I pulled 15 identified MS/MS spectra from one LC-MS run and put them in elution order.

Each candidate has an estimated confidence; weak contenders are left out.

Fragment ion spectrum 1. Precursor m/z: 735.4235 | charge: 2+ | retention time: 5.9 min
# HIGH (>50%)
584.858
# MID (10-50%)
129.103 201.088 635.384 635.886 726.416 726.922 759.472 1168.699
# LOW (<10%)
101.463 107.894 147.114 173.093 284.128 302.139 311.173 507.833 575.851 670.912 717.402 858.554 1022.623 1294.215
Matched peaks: y1-H2O at 129.103; y1 at 147.114; a2 at 173.093; b2 at 201.088; b3-H2O at 284.128; b3 at 302.139; int. PGGV at 311.173; y12-H2O^2+ at 575.851; y12^2+ at 584.858; y13^2+ at 635.384; y13^2+ 13C at 635.886; y14^2+ at 670.912; parent-H2O^2+ at 726.416; parent-NH3^2+ at 726.922; y7 at 759.472; y8 at 858.554; y12 at 1168.699
Leading candidate: EATPGGVVKKGEVAK 90%
Chemical formula: C64H112N18O21; Cleavages seen: 6 of 14; Organism: Acididesulfobacillus acetoxydans

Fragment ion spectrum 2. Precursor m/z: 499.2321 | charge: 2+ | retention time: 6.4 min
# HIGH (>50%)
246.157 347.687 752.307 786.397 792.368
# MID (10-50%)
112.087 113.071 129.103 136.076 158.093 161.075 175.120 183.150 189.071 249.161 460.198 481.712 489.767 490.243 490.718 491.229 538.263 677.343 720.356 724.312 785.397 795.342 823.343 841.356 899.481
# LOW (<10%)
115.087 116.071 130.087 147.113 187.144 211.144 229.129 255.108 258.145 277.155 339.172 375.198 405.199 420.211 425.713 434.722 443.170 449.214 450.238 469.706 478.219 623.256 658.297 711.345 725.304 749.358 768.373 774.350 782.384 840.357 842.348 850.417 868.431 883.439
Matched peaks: immonium R-NH3 at 112.087; immonium Y at 136.076; y1-NH3 at 158.093; a2 at 161.075; y1 at 175.120; b2 at 189.071; y2-NH3 at 229.129; y2 at 246.157; y5-NH3^2+ at 339.172; y5^2+ at 347.687; y3 at 375.198; y6^2+ at 405.199; b4-NH3 at 443.170; int. RYE at 449.214; b4 at 460.198; parent-NH3^2+ at 490.718; y4 at 538.263; b5 at 623.256; y5-NH3 at 677.343; a6 at 724.312; b6 at 752.307; y6-NH3 at 792.368; b7 at 823.343
Leading candidate: GMDRYEAR 99%
Chemical formula: C40H64N14O14S; Cleavages seen: 6 of 7; Organism: Acididesulfobacillus acetoxydans

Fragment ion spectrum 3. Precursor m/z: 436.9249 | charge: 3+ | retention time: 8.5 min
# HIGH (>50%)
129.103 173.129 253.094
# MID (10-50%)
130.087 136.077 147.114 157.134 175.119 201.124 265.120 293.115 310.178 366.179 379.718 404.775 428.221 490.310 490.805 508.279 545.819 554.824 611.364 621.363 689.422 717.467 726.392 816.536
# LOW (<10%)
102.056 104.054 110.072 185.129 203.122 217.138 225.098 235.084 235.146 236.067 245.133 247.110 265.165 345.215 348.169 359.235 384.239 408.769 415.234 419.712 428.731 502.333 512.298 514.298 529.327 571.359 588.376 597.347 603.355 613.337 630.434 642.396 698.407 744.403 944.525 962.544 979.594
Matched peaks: immonium E at 102.056; y1-H2O at 129.103; y1-NH3 at 130.087; immonium Y at 136.077; y1 at 147.114; a2 at 173.129; b2 at 201.124; y6^2+ at 359.235; y7^2+ at 408.769; y8^2+ at 490.310; y4 at 502.333; y9-H2O^2+ at 545.819; y9^2+ at 554.824; y10^2+ at 611.364; y5 at 630.434; y6 at 717.467; y7 at 816.536; y8 at 979.594
Leading candidate: SLEYVSKNKIK 99%
Chemical formula: C59H101N15O18; Cleavages seen: 8 of 10; Organism: Acididesulfobacillus acetoxydans

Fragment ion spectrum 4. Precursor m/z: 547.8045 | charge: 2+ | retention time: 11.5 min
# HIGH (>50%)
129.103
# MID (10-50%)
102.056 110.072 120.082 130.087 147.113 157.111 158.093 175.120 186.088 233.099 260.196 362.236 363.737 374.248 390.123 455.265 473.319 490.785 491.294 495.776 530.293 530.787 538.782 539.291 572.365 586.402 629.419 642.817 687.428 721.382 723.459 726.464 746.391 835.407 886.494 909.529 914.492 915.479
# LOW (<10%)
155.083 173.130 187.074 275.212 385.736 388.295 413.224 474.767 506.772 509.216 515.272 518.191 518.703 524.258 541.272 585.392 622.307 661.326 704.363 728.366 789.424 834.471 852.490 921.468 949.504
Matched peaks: immonium E at 102.056; immonium H at 110.072; y1-H2O at 129.103; y1-NH3 at 130.087; y1 at 147.113; a2 at 158.093; b2 at 186.088; y2 at 260.196; y6^2+ at 362.236; y3 at 374.248; y8^2+ at 455.265; y4 at 473.319; y9^2+ at 490.785; b5 at 509.216; parent-NH3^2+ at 539.291; y5 at 586.402; b6 at 622.307; b7 at 721.382; y6 at 723.459; y7-H2O at 834.471; b8 at 835.407; y7 at 852.490; y8 at 909.529
Leading candidate: NAGEHLVNLK 99%
Chemical formula: C47H79N15O15; Cleavages seen: 9 of 9; Organism: Acididesulfobacillus acetoxydans

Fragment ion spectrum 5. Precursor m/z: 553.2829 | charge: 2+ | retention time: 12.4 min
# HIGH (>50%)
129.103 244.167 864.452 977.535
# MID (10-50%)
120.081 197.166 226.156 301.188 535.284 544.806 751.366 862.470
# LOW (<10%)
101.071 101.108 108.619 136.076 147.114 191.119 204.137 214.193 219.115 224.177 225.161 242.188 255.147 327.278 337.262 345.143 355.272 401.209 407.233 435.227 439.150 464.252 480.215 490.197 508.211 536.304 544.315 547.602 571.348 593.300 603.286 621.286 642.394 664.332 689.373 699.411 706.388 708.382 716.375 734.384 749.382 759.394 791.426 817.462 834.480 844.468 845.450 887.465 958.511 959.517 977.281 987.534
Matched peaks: immonium Q at 101.071; immonium K at 101.108; immonium F at 120.081; y1-H2O at 129.103; y1 at 147.114; a2 at 191.119; y2 at 204.137; b2 at 219.115; y3 at 301.188; y8-H2O^2+ at 435.227; y7 at 759.394
Leading candidate: FAQEDTIPGK 90%
Chemical formula: C49H76N12O17; Cleavages seen: 5 of 9; Organism: Acididesulfobacillus acetoxydans
Looks chimeric with: KLLSEAGYPK (2+), giving b2 at 242.188; y2 at 244.167; b3 at 355.272; y3 at 407.233; y4 at 464.252; b5 at 571.348; y6 at 664.332; b7 at 699.411; y7 at 751.366; b8 at 862.470; y8 at 864.452; y9 at 977.535

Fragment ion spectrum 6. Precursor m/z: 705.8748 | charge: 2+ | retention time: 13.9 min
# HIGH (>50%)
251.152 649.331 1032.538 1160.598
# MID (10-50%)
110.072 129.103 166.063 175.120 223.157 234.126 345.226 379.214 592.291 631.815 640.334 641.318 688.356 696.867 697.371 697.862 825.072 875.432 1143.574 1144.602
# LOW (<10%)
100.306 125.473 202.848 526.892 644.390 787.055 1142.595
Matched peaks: immonium H at 110.072; y1 at 175.120; a2 at 223.157; b2 at 251.152; y3 at 345.226; b3 at 379.214; b6-H2O at 592.291; y12^2+ at 649.331; parent-H2O^2+ at 696.867; parent-H2O^2+ 13C at 697.371; y10 at 1032.538; y11-H2O at 1142.595; y11-NH3 at 1143.574; y11 at 1160.598
Leading candidate: LHQGSSEIVDGIR 90%
Chemical formula: C59H99N19O21; Cleavages seen: 5 of 12; Organism: Acididesulfobacillus acetoxydans

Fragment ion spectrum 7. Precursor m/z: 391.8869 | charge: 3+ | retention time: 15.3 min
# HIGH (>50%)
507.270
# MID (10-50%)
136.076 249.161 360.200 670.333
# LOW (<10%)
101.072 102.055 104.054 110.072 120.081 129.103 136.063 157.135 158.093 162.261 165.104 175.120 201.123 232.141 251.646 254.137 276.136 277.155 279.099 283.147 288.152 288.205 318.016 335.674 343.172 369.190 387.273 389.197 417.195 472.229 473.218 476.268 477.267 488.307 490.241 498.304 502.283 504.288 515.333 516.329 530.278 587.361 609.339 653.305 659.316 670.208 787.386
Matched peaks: immonium Q at 101.072; immonium E at 102.055; immonium M at 104.054; b2-NH3^2+ at 136.063; y1-NH3 at 158.093; y1 at 175.120; b2 at 288.152; y2 at 288.205; y3 at 387.273; a3 at 389.197; b3 at 417.195; y4-NH3 at 498.304; a4 at 502.283; y4 at 515.333; b4 at 530.278; b5 at 659.316; b6 at 787.386
Leading candidate: MREIEQVIR 90%
Chemical formula: C49H88N16O15S; Cleavages seen: 7 of 8; Organism: Acididesulfobacillus acetoxydans

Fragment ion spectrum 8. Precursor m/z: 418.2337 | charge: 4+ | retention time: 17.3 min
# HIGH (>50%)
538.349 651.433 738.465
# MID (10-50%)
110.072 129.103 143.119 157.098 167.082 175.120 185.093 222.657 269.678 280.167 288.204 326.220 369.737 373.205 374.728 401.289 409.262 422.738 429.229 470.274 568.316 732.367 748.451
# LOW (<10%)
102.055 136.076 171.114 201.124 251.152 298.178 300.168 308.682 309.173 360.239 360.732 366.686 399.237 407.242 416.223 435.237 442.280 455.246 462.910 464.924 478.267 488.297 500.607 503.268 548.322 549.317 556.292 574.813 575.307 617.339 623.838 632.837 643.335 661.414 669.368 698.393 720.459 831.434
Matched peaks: immonium E at 102.055; immonium H at 110.072; y1-H2O at 129.103; a2 at 143.119; b2 at 171.114; y5-H2O^2+ at 300.168; y5^2+ at 309.173; y3 at 360.239; y6^2+ at 366.686; y7^2+ at 416.223; y11^3+ at 429.229; y12^3+ at 462.910; y4 at 488.297; y13^3+ at 500.607; y10^2+ at 574.813; y5 at 617.339; y11^2+ at 643.335; y6 at 732.367; y7 at 831.434
Leading candidate: AVLTHGFLVDEQGRK 99%
Chemical formula: C74H120N22O22; Cleavages seen: 9 of 14; Organism: Acididesulfobacillus acetoxydans

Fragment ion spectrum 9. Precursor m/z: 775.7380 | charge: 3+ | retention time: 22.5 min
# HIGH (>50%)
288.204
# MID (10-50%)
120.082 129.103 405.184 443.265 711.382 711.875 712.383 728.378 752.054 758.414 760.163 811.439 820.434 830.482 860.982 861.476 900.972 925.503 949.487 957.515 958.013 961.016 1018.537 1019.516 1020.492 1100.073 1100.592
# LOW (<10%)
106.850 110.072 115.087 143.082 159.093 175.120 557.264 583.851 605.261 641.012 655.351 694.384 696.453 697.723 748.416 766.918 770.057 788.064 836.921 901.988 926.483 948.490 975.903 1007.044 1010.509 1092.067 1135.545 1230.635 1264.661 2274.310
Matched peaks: a2 at 115.087; immonium F at 120.082; b2 at 143.082; y1 at 175.120; y2 at 288.204; b4 at 405.184; b6 at 605.261; y12^2+ at 711.875; y12^2+ 13C at 712.383; y19^3+ at 728.378; y20^3+ at 752.054; y13-H2O^2+ at 766.918; parent-NH3^3+ at 770.057; y14^2+ at 811.439; y15^2+ at 860.982; y15^2+ 13C at 861.476; y16^2+ at 925.503; y17^2+ at 961.016; b19-H2O^2+ at 1010.509; y18^2+ at 1018.537; b19^2+ at 1019.516; y19^2+ at 1092.067
Leading candidate: AAFDAEVAKATAEKERAYDIR 90%
Chemical formula: C101H161N29O34; Cleavages seen: 10 of 20; Organism: Acididesulfobacillus acetoxydans

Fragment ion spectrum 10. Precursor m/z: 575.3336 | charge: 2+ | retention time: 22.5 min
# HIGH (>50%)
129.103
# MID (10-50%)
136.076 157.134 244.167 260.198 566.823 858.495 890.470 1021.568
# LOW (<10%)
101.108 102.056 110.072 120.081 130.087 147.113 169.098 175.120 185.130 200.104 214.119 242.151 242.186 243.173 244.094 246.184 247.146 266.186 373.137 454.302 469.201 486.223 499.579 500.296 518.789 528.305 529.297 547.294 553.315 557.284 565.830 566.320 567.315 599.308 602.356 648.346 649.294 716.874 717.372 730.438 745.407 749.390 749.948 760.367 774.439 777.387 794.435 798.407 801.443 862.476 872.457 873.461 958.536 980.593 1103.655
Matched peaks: a1 at 101.108; immonium E at 102.056; immonium Y at 136.076; y2-NH3 at 243.173; y2 at 260.198; int. NEE at 373.137; int. LNEE at 486.223; parent-H2O^2+ at 566.320; parent-NH3^2+ at 566.823; b5 at 648.346; y6 at 745.407; a6 at 749.390; b6-NH3 at 760.367; b6 at 777.387; y7 at 858.495; a7 at 862.476; b7-H2O at 872.457; b7-NH3 at 873.461; b7 at 890.470; y8 at 1021.568
Leading candidate: KYLNEEIKL 99%
Chemical formula: C53H88N12O16; Cleavages seen: 6 of 8; Organism: Acididesulfobacillus acetoxydans

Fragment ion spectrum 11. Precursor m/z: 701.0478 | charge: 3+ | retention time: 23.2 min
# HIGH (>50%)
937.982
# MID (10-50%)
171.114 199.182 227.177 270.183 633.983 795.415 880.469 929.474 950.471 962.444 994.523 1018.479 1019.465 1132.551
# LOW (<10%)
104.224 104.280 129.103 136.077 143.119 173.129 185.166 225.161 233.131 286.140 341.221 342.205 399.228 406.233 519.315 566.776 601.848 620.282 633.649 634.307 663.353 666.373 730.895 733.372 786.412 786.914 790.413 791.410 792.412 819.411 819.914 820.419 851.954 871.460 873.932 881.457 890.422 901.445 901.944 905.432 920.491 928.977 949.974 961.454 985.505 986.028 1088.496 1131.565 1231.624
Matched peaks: y1-H2O at 129.103; a2 at 199.182; b2 at 227.177; int. LDG at 286.140; b3 at 342.205; b4 at 399.228; y4 at 406.233; y5 at 519.315; y11^2+ at 601.848; y18^3+ at 663.353; y12^2+ at 666.373; y13^2+ at 730.895; y14-H2O^2+ at 786.412; y14-H2O^2+ 13C at 786.914; y14^2+ at 795.415; y15^2+ at 851.954; y16-H2O^2+ at 871.460; y16^2+ at 880.469; y17-H2O^2+ at 928.977; y17-NH3^2+ at 929.474; y17^2+ at 937.982; y18^2+ at 994.523
Leading candidate: LLDGLEEEARAEQKIGTTK 99%
Chemical formula: C89H153N25O33; Cleavages seen: 10 of 18; Organism: Acididesulfobacillus acetoxydans
Looks chimeric with: VAVIGGGDVAMDAAR (2+), giving b2 at 171.114; b3 at 270.183; y7 at 733.372; y10 at 962.444; y11 at 1019.465; y12 at 1132.551; y13 at 1231.624

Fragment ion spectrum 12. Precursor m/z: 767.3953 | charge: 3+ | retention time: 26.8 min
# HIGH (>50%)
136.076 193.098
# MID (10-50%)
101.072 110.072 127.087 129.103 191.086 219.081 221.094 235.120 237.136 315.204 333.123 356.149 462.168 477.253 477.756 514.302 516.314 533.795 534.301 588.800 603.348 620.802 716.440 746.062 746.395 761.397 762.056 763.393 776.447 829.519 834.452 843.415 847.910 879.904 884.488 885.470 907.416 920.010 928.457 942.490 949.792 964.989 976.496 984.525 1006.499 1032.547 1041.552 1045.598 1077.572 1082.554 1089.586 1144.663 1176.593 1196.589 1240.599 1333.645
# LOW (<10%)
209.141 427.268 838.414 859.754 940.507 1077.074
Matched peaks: immonium H at 110.072; a2 at 191.086; b2 at 219.081; int. KVS at 315.204; b3 at 333.123; b4 at 462.168; y11-H2O^2+ at 514.302; y6 at 516.314; y7 at 603.348; y8 at 716.440; parent-CH4SO^3+ at 746.062; parent-CH4SO^3+ 13C at 746.395; parent-H2O^3+ at 761.397; y16^2+ at 776.447; y9 at 829.519; y18^2+ at 884.488; y19^2+ at 920.010; y20^2+ at 984.525; y21-H2O^2+ at 1032.547; y21^2+ at 1041.552; y11 at 1045.598; y22^2+ at 1077.074; y22^2+ 13C at 1077.572; y12 at 1144.663
Leading candidate: M[Oxidation]ANEATDAHAKVSELISKAGGIA 99%
Chemical formula: C96H162N28O35S; Cleavages seen: 12 of 22; Organism: Acididesulfobacillus acetoxydans

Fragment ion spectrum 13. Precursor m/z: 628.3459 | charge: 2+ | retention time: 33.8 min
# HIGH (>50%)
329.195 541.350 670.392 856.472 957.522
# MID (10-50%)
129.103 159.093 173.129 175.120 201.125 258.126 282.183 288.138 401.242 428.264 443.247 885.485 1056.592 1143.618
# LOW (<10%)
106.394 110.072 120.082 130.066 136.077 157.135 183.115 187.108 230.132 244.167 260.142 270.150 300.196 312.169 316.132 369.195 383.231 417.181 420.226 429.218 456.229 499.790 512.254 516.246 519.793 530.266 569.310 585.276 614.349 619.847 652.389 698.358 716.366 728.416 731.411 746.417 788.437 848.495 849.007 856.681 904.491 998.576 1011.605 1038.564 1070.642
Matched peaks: immonium W at 159.093; y1 at 175.120; a2 at 230.132; b2 at 258.126; y9^2+ at 443.247; y10^2+ at 499.790; y7 at 731.411; y8 at 788.437; y9 at 885.485; y10 at 998.576
Leading candidate: WALPGSLLGGER 90%
Chemical formula: C57H90N16O16; Cleavages seen: 5 of 11; Organism: Acididesulfobacillus acetoxydans
Looks chimeric with: LSVTWELVPGR (2+), giving b2 at 201.125; b3 at 300.196; y3 at 329.195; b4 at 401.242; y4 at 428.264; y5 at 541.350; y6 at 670.392; b6 at 716.366; y7 at 856.472; y8 at 957.522; y9 at 1056.592; y10 at 1143.618

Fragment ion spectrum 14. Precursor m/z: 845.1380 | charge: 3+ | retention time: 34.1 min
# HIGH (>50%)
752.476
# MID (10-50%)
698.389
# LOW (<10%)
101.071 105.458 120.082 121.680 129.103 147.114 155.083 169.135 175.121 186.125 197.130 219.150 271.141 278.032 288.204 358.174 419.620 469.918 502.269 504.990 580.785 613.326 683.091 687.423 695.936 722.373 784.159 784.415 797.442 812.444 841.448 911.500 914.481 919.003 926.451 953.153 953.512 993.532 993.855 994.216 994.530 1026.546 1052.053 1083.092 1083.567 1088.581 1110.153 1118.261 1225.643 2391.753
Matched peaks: immonium Q at 101.071; y1 at 175.121; y4 at 502.269; b10^2+ at 613.326; y6 at 698.389; y8 at 911.500; b10 at 1225.643
Leading candidate: LQRLGWQVEDLGNLNVPVPETR 90%
Chemical formula: C112H181N33O34; Cleavages seen: 5 of 21; Organism: Acididesulfobacillus acetoxydans

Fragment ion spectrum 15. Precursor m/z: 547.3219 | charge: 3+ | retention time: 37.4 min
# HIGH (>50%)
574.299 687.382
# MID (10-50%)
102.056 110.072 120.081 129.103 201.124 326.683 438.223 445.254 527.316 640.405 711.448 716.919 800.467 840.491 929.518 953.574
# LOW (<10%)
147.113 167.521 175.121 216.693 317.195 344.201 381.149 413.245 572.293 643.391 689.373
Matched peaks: immonium E at 102.056; y3 at 317.195; int. ALDI at 413.245; y4 at 445.254; b5 at 527.316; y5 at 574.299; b6 at 640.405; y6 at 687.382; b7 at 711.448; y7 at 800.467; b8 at 840.491; y8 at 929.518; b9 at 953.574
Leading candidate: VKALDIAEILEQARA 98%
Chemical formula: C72H126N20O23; Cleavages seen: 8 of 14; Organism: Acididesulfobacillus acetoxydans

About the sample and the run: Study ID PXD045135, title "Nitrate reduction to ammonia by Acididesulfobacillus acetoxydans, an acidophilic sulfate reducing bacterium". Biological source: Acididesulfobacillus acetoxydans. Sample conditions: strain: DSM 29876; material: cells; medium: anoxic basal medium with glycerol and yeast extract; time: mid-exponential phase; treatment: sulfate as electron acceptor (20 mM sulfate). Digest: trypsin. Spectra were acquired by HCD fragmentation; the instrument was Orbitrap Exploris 480.